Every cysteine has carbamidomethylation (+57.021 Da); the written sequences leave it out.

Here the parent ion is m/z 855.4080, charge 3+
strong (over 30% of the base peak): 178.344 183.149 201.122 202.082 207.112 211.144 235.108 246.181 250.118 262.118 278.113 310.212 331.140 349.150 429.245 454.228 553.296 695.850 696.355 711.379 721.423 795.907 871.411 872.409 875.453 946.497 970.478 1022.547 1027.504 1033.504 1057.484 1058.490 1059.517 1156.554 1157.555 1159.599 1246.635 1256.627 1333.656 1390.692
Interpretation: FSNYNNSFTVGSSHSVDQFTVVK - high
PTMs: none | Molecular formula: C114H166N30O38 | Bonds covered: 9 of 22 | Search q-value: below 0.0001 | Protein match: Mitochondrial outer membrane protein porin 4 (VDAC4, Q9FKM2) | Location: 204-226 | Organism: Arabidopsis thaliana | Order not shown by the fragments: F1-S2, Y4-F8, T9-V10, G11-S12, S15-D17, Q18-V21, V22-K23
Peaks accounted for: 246.181 (y2) | 721.423 (y6) | 1022.547 (y9) | 1159.599 (y10) | 1246.635 (y11) | 1390.692 (y13) | 695.850 (y13^2) | 795.907 (y15^2) | 235.108 (b2) | 349.150 (b3) | 1156.554 (y21-H2O^2) | 331.140 (b3-H2O) | 207.112 (a2) | 696.355 (y13^2 13C)
Another precursor seems to contribute: AGDPIVVWCGPQPNAK, 2+, precursor 854.93. Ions: 429.245 (y4) | 454.228 (b5) | 553.296 (b6) | 711.379 (y7) | 871.411 (y8) | 1057.484 (y9)

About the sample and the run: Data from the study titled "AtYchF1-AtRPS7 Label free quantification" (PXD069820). organism=Arabidopsis thaliana. Experimental condition: material: whole seedlings; time: 11 days old. Digestion of the proteins employed trypsin. Instrument used: Orbitrap Fusion Lumos. Fragmentation used: HCD.